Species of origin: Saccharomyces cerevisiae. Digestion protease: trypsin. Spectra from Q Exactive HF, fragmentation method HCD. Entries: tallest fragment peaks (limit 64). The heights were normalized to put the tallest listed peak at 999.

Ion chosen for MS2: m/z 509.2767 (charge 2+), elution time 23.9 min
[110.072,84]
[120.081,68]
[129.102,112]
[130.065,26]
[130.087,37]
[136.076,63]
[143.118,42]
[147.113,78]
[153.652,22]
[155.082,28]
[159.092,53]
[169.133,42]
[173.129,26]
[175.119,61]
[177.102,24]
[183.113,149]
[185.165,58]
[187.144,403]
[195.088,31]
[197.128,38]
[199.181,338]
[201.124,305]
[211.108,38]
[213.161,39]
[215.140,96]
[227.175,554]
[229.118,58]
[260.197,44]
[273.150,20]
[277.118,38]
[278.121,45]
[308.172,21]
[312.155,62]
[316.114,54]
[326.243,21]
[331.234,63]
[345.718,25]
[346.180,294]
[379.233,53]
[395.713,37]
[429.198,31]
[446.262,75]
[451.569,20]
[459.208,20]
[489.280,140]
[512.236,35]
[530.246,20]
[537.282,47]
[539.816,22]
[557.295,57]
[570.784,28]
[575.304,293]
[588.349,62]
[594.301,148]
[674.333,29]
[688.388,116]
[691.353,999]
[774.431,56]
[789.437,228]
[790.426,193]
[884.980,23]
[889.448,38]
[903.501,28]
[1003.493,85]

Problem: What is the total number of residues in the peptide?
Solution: It has 9 residues.

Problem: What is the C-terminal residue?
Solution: Lysine (K)

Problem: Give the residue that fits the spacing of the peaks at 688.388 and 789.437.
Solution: Peak-to-peak difference 101.049; matches threonine (T), residue mass 101.048.

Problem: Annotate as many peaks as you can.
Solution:
ion	m/z
y1-H2O	129.102
y1-NH3	130.087
y1	147.113
a2	201.124
b2-H2O	211.108
b2	229.118
y2	260.197
b3-H2O	312.155
EDA internal	316.114
y3	331.234
IEDA internal	429.198
y4	446.262
TIED internal	459.208
y5-H2O	557.295
y5	575.304
y6	688.388
y7	789.437

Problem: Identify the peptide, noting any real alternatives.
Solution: EVTIEDALK
Chance of being right: 0.99

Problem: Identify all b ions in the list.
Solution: b2.